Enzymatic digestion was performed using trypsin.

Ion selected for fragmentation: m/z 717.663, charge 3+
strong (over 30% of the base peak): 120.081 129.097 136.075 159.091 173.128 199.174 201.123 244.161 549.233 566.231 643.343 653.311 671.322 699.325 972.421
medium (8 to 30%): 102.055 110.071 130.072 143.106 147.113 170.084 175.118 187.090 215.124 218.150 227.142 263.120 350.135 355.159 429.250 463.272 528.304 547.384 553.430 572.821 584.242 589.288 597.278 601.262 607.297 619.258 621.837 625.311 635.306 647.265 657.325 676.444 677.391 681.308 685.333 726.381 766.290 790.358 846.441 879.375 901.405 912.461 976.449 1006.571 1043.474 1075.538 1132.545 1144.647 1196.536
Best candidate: SLYSFDLEGYWM(ox)DVGQPK
Posterior probability: 90%
Other candidates: none in contention
PTMs: oxidation on M12 | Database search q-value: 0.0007 | Neutral mass: 2149.967 Da | Order not fixed by the main ion series: S1-L2, Y3-E8, G9-Y10, W11-M12, G15-Q16
Peak assignments: 147.11 [y1 +K] | 244.16 [y2 +P] | 429.25 [y4 +GQ] | 215.12 [y4 2+] | 528.30 [y5 +V] | 643.34 [y6 +D] | 976.45 [y8 +WM(ox)] | 1196.54 [y10 +GY] | 201.12 [b2 +SL] | 227.14 [y2-NH3] | 726.38 [y7-CH4SO] | 1132.55 [y10-CH4SO] | 173.13 [a2] | 350.14 [internal SFD] | 102.06 [imm E] | 120.08 [imm F] | 136.08 [imm Y] | 159.09 [imm W]